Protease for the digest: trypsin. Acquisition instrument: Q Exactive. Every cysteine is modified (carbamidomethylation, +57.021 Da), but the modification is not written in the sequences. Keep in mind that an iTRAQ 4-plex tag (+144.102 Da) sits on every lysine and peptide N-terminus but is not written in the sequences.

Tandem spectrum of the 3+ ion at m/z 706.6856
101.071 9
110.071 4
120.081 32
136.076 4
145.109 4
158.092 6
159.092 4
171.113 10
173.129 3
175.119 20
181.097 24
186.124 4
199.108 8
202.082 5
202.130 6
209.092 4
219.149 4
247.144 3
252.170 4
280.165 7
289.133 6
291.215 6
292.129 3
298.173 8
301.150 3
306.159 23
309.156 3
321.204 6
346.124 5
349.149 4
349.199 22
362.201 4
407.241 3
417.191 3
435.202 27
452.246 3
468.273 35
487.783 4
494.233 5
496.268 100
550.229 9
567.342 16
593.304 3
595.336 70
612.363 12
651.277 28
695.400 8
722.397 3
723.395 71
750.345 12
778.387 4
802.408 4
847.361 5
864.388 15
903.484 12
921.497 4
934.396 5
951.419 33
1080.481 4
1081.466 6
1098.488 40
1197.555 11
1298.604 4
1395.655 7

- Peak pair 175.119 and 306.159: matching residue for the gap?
  The peaks are 131.040 apart, matching methionine (M) with residue mass 131.040.

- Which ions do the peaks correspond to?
  175.119	y1 +R
306.159	y2 +M
435.202	y3 +E
550.229	y4 +D
651.277	y5 +T
750.345	y6 +V
864.388	y7 +N
951.419	y8 +S
1098.488	y9 +F
1197.555	y10 +V
1298.604	y11 +T
1395.655	y12 +P
202.130	b1 +G
349.199	b2 +F
496.268	b3 +F
595.336	b4 +V
723.395	b5 +Q
921.497	b7 +PT
158.092	y1-NH3
289.133	y2-NH3
417.191	y3-H2O
847.361	y7-NH3
934.396	y8-NH3
1080.481	y9-H2O
1081.466	y9-NH3
903.484	b7-H2O
321.204	a2
468.273	a3
567.342	a4
695.400	a5
171.113	PT-CO internal
181.097	PT-H2O internal
199.108	PT internal
202.082	SN internal
219.149	FV-CO internal
247.144	FV internal
301.150	SNV internal
346.124	TDE internal
349.149	FSN internal
101.071	immonium Q
120.081	immonium F
145.109	whole tag

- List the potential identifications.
  1) GFFVQPTVFSNVTDEMR, very strong

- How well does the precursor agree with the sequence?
  The m/z calculates to 706.6864, so the error is -1.1 ppm.